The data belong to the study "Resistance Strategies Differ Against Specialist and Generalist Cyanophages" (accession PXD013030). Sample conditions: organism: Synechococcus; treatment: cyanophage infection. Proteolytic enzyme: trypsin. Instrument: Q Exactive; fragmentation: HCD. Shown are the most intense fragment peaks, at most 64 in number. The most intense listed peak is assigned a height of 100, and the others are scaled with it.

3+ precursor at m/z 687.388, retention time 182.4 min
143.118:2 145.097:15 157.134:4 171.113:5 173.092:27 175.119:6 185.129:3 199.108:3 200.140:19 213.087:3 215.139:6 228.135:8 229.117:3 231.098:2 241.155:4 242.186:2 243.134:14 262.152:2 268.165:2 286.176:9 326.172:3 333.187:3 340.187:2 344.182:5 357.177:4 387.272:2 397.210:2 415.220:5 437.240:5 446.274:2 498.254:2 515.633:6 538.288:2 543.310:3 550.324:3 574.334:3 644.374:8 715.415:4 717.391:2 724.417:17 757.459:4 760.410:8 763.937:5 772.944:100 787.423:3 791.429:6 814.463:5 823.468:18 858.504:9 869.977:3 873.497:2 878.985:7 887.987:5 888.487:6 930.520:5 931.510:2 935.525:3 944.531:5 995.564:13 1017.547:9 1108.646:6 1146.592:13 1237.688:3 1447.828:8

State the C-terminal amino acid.
R (arginine).

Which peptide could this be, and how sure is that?
#1 TALETPPLEIHTLGAEVLR | very high, 99%

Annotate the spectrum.
175.119,y1
387.272,y3
644.374,y6
757.459,y7
858.504,y8
995.564,y9
1108.646,y10
1237.688,y11
1447.828,y13
724.417,y13^2
772.944,y14^2
887.987,y16^2
944.531,y17^2
173.092,b2
286.176,b3
415.220,b4
715.415,y13-18^2
763.937,y14-18^2
814.463,y15-18^2
878.985,y16-18^2
935.525,y17-18^2
268.165,b3-18
397.210,b4-18
498.254,b5-18
145.097,a2
143.118,internal LG-28
157.134,internal AL-28
171.113,internal LG
185.129,internal AL
199.108,internal TP
213.087,internal ET-18
215.139,internal TL
229.117,internal EV
231.098,internal ET
243.134,internal LE
326.172,internal LET-18
340.187,internal PLE
344.182,internal LET
357.177,internal GAEV
437.240,internal PPLE
550.324,internal PPLEI
888.487,y16^2 M+1

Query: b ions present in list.
b2, b3 and b4.

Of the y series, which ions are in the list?
y1, y3, y6, y7, y8, y9, y10, y11, y13, y14, y16 and y17.